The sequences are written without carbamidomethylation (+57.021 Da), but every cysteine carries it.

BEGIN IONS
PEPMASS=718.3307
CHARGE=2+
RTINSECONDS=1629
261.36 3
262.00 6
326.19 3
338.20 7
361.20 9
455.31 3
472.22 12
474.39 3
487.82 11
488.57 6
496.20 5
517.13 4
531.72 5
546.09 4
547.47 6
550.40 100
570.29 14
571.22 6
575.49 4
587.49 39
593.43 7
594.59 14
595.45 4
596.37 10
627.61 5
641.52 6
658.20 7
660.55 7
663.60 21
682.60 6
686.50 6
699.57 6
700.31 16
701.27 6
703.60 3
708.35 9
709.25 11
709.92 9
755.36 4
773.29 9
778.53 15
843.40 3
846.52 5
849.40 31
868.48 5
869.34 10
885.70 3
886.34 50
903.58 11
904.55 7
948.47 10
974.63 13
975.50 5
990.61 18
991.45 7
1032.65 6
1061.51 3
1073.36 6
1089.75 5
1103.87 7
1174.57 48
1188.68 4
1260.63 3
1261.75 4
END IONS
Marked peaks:
338.20	y_2 +RY
550.40	y_4 +PD
663.60	y_5 +I
778.53	y_6 +D
849.40	y_7 +A
948.47	y_8 +V
1174.57	y_10 +PE
262.00	b_2 +M(+15.99)N
587.49	b_5 +PEV
658.20	b_6 +A
773.29	b_7 +D
886.34	b_8 +I
570.29	b_5-NH3
755.36	b_7-H2O
868.48	b_8-H2O
869.34	b_8-NH3
709.25	p-H2O^2+
571.22	b_5-NH3 isotope
Top candidate: M(+15.99)NPEVADIPDRY (confidence 99%)
Mods: oxidation on M1
Elemental formula: C61H94N16O22S
Calculated mass: 1434.6449 Da
Mass error: +1.3 ppm
Share of listed intensity explained: 56%
Source protein: AAA family ATPase (FXB42_03320, A0A5D0WV11)
Protein positions: 83-94
Organism: Acetobacterium wieringae
Measured neutral mass: 1434.647 Da
Termini: one end was not made by the enzyme
Order taken from the database: M1-N2, P3-E4, P9-D10, R11-Y12

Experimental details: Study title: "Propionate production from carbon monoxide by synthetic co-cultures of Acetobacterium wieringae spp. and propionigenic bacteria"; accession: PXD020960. The study's record names Acetobacterium wieringae and Anaerotignum neopropionicum DSM 3847. The study asks how a synthetic co-culture of the carboxydotrophic acetogen Acetobacterium wieringae strain JM and the propionigenic Anaerotignum neopropionicum converts carbon monoxide into propionate. Co-cultures grown on CO with acetate were sampled for proteomics at the acetogenic phase (day 4) and at later propionigenic phases (days 11 and 15); gel lanes were cut into slices and measured separately. Sample conditions: strain: Acetobacterium wieringae strain JM + Anaerotignum neopropionicum DSM 3847; material: cell pellet; treatment: carbon monoxide with 20 mM acetate; medium: basal medium with 1 mM formate, 0.1 g/L yeast extract, 20 mM acetate, CO/N2/CO2 (50:30:20) headspace; time: day 15; extract: SDS lysate, in-gel trypsin digest; fraction: gel slice 3. Enzymatic digestion was performed using trypsin. The peptide ions were fragmented by CID; the mass spectrometer was LTQ Orbitrap. MS2 resolution: low (0.5 m/z tolerance).